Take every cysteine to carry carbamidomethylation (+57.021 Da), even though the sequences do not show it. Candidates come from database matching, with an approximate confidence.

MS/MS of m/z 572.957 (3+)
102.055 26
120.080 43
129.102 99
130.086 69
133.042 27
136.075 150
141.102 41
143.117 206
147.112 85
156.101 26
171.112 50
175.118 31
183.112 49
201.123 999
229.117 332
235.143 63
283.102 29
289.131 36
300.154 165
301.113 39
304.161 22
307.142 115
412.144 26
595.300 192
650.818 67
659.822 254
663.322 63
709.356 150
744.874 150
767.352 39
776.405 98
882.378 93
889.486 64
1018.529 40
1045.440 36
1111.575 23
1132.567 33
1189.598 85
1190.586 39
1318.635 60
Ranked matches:
1. DLAVEGNEIIREACK - 0.99
Modifications: only the fixed ones | Elemental formula: C71H121N21O26S | Monoisotopic mass: 1715.8512 Da | Bond coverage: 11 of 14
Fragment matches:
102.055 26 imm E
120.080 43 n/a
129.102 99 y1-H2O
130.086 69 y1-NH3
133.042 27 imm C(cam)
136.075 150 n/a
141.102 41 n/a
143.117 206 int. AV-CO
147.112 85 y1
156.101 26 n/a
171.112 50 int. AV
175.118 31 n/a
183.112 49 n/a
201.123 999 a2
229.117 332 b2
235.143 63 n/a
283.102 29 int. EGN-H2O
289.131 36 y2-H2O
300.154 165 b3
301.113 39 int. EGN
304.161 22 n/a
307.142 115 y2
412.144 26 n/a
595.300 192 y10(2+)
650.818 67 y11-H2O(2+)
659.822 254 y11(2+)
663.322 63 y5
709.356 150 y12(2+)
744.874 150 y13(2+)
767.352 39 n/a
776.405 98 y6
882.378 93 n/a
889.486 64 y7
1018.529 40 y8
1045.440 36 n/a
1111.575 23 n/a
1132.567 33 y9
1189.598 85 y10
1190.586 39 n/a
1318.635 60 y11

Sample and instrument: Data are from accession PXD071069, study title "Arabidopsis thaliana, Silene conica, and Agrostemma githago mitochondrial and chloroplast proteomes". Protease: trypsin. These are HCD spectra acquired on Q Exactive HF.